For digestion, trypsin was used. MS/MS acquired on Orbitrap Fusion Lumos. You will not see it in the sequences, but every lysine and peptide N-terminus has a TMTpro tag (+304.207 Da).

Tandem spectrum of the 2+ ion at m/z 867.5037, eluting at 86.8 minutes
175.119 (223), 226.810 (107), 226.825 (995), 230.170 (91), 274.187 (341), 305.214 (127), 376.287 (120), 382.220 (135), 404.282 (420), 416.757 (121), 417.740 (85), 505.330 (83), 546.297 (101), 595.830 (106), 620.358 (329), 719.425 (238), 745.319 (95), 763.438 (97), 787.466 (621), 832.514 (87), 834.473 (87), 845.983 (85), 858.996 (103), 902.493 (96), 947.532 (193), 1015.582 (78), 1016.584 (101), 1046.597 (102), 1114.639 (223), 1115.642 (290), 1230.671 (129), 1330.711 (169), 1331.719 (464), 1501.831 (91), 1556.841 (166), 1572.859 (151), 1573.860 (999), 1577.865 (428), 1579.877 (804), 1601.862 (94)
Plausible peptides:
- VTDVIDVTIAEVR | secure
Chemical formula: C70[13C]7H133N17[15N]2O25
Calculated mass: 1732.9896 Da
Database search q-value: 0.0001
Measured neutral mass: 1732.993 Da
Stretches of unproven order: T8-E11
Fragment annotation: y1 (175.119), y2 (274.187), whole tag (305.214), a1 (376.287), b1 (404.282), b2 (505.330), b3 (620.358), b4 (719.425), y7 (787.466), b5 (832.514), prec-NH3²⁺ (858.996), y8 (902.493), b6 (947.532), y9 (1015.582), b7 (1046.597), y10 (1114.639), y10 isotope (1115.642), y12 (1330.711)